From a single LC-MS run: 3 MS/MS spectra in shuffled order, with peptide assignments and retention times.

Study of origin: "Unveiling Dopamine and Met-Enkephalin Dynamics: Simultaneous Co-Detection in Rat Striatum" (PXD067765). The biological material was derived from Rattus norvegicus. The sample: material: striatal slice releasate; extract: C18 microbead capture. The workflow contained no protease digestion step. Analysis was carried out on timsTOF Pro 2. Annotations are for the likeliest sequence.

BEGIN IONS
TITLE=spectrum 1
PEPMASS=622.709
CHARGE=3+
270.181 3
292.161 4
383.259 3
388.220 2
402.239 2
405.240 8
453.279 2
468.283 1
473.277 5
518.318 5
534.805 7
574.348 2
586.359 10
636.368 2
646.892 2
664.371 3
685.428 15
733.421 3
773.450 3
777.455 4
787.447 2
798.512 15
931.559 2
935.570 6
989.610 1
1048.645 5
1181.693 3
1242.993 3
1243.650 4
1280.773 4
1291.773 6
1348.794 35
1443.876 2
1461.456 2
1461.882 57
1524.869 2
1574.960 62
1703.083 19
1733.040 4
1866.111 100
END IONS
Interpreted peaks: y4 402.239; y5 +A 473.277; y6 +L 586.359; y7 +V 685.428; y8 +L 798.512; y9 +H 935.570; y9++ 468.283; y10 +L 1048.645; y11++ +V 574.348; y13 +GS 1291.773; y14 +G 1348.794; y15 +L 1461.882; y16 +I 1574.960; y17 +K 1703.083; b2 +YK 292.161; b3 +I 405.240; b4 +L 518.318; b9 931.559; b10++ +H 534.805; b11 +L 1181.693; b12 +V 1280.773; y15-H2O 1443.876; b3-NH3 388.220; parent 1866.111
Proposed peptides:
1) YKILGGSVLHLVLALRGG (secure)
Recorded at 20.6 min

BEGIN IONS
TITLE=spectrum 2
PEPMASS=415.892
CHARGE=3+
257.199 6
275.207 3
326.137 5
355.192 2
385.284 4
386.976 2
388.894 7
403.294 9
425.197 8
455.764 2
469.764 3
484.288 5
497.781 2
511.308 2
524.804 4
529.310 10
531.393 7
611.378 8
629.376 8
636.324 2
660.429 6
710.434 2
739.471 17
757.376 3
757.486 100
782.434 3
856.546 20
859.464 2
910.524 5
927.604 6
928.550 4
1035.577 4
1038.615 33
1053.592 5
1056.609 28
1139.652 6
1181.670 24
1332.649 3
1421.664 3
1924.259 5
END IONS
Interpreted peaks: y2 +KK 275.207; y3 +K 403.294; y4 +K 531.393; y5 +E 660.429; y6 +P 757.486; y7 +V 856.546; y8 +A 927.604; y9 +E 1056.609; y3-H2O 385.284; y6-H2O 739.471; y8-NH3 910.524; y9-H2O 1038.615; b4-CH4SO 425.197; b9-CH4SO 1035.577; int. PEK 355.192; int. PEKKK 611.378
Proposed peptides:
1) [Acetyl]-M[Oxidation]EAVPEKKKK (secure)
Recorded at 8.3 min

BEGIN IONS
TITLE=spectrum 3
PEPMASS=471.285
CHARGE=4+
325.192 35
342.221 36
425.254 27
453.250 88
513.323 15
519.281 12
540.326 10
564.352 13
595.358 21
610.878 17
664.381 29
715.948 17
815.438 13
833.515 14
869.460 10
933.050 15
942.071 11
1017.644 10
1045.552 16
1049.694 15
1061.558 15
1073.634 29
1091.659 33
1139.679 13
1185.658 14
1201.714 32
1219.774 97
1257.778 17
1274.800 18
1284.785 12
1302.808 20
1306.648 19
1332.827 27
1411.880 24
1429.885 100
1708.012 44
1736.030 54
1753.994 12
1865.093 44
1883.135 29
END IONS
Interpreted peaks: y9 1091.659; y10 +K 1219.774; y11 +L 1332.827; y12 +P 1429.885; b3 +RPA 325.192; b4 +Q 453.250; b10++ 595.358; b11 +I 1302.808; b12++ +K 715.948; b15 +ASF 1736.030; y9-H2O 1073.634; y10-H2O 1201.714; y12-H2O 1411.880; y15-H2O 1708.012; b11-H2O 1284.785; a4 425.254; a11 1274.800
Proposed peptides:
1) RPAQPLKNRKIKASFK (secure)
Recorded at 10.0 min